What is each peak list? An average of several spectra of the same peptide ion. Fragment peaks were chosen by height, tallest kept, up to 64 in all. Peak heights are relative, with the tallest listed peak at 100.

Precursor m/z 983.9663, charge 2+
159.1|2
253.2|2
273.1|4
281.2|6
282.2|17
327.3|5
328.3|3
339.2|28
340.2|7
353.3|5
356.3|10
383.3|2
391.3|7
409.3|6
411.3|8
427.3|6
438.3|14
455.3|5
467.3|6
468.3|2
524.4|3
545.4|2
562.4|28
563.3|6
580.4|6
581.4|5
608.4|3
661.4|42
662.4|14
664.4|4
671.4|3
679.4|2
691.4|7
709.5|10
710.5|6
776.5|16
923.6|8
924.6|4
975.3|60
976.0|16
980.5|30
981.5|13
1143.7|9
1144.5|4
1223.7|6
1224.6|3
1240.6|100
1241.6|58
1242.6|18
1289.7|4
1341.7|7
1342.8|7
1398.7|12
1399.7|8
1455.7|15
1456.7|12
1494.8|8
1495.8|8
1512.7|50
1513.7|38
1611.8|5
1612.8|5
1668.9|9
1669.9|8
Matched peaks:
281.2  b3-H2O
282.2  b3-NH3
339.2  b4-NH3
356.3  b4
391.3  y3
427.3  a5
438.3  b5-NH3
455.3  b5
545.4  y5-NH3
562.4  y5
563.3  y5 M+1
608.4  b8-H2O
661.4  y6
662.4  y6 M+1
671.4  y12++
709.5  b9-H2O
776.5  y7
923.6  y8
924.6  y8 M+1
975.3  parent-H2O++
980.5  y9
981.5  y9 M+1
1143.7  y10
1144.5  y10 M+1
1223.7  y11-NH3
1224.6  y11-NH3 M+1
1240.6  y11
1241.6  y11 M+1
1289.7  b14-NH3
1341.7  y12
1342.8  y12 M+1
1398.7  y13
1399.7  y13 M+1
1455.7  y14
1456.7  y14 M+1
1494.8  y15-H2O
1495.8  y15-NH3
1512.7  y15
1513.7  y15 M+1
1611.8  y16
1612.8  y16 M+1
1668.9  y17
1669.9  y17 M+1
Candidate sequences:
1. QGLGVGGGTPYGFDVGNSER	very high
Modified residues: none
Molecular formula: C84H127N25O30
Calculated mass: 1965.9181 Da
Explained intensity: 86%
Stretches of unproven order: Q1-L3, G16-N17, S18-R20

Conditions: Material from Zea mays was analysed. Ion dissociation was performed by HCD. MS2 resolution: low (0.5 m/z tolerance).